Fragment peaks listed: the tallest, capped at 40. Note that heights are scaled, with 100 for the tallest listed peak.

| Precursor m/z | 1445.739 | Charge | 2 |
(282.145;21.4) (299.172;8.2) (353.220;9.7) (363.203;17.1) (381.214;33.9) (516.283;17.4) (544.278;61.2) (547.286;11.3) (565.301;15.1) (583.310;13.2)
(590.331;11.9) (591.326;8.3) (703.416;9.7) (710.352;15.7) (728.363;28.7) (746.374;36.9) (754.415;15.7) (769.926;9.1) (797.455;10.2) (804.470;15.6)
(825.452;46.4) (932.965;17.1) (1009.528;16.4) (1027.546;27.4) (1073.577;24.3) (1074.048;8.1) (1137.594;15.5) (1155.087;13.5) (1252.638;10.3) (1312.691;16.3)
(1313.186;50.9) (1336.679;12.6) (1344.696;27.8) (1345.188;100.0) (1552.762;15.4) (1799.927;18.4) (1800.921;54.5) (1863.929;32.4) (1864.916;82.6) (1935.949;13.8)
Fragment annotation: y5 at 590.331, y6 +L at 703.416, y7 +T at 804.470, y10 +SM(ox)V at 1137.594, y18 at 1863.929, y26 2+ at 1344.696, b6 at 583.310, b7 +Y at 746.374, b10 +PLA at 1027.546, y4-NH3 at 516.283, y18-CH4SO at 1799.927, y26-CH4SO 2+ at 1312.691, b3-H2O at 282.145, b6-H2O at 565.301, b7-H2O at 728.363, b10-H2O at 1009.528, int(PPSV) at 381.214, int(PPSVY) at 544.278
Interpretation: TTPPSVYPLAPGSAAQTNSM(ox)VTLGC(pam)LVK 0.30; TTPPSVYPLAP(ox)GSAAQTNSMVTLGC(pam)LVK 0.10; none of these 0.60
Measured neutral mass: 2889.463 Da

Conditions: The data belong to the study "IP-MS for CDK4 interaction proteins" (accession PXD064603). Source organism: Homo sapiens. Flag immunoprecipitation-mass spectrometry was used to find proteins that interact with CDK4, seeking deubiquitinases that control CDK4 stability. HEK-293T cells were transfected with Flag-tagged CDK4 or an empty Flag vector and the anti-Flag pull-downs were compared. Experimental condition: strain: HEK-293T; material: cells; genotype: Flag-CDK4 overexpression; treatment: anti-Flag immunoprecipitation; time: 48 h after transfection; extract: Flag M2-agarose pull-down, SDS-PAGE. Proteins were proteolysed with trypsin. Fragmentation was carried out by HCD, with Orbitrap Fusion Lumos as the instrument.